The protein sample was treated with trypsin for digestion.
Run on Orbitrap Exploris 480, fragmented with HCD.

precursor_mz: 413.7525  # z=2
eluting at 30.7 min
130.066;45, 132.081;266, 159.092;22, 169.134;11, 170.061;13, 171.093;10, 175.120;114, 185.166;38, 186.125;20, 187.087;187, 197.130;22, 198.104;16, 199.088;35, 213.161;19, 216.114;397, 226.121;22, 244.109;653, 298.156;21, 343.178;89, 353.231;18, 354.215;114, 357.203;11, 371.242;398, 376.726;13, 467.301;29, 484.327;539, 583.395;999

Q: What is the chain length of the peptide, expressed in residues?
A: 7 residues in total.

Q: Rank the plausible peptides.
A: GWVLPVR 98%

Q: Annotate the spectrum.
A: 175.120 = y(1) +R, 371.242 = y(3) +PV, 484.327 = y(4) +L, 583.395 = y(5) +V, 244.109 = b(2) +GW, 343.178 = b(3) +V, 353.231 = y(3)-H2O, 354.215 = y(3)-NH3, 467.301 = y(4)-NH3, 376.726 = y(6)-NH3^2, 216.114 = a(2), 169.134 = internal PV-CO, 185.166 = internal VL-CO, 197.130 = internal PV, 213.161 = internal VL, 159.092 = W immonium

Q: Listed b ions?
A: b2 and b3.

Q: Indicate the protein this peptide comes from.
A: Formate--tetrahydrofolate ligase (fhs, A0A1M6DXT7, Desulfofundulus thermosubterraneus), residues 534 to 540.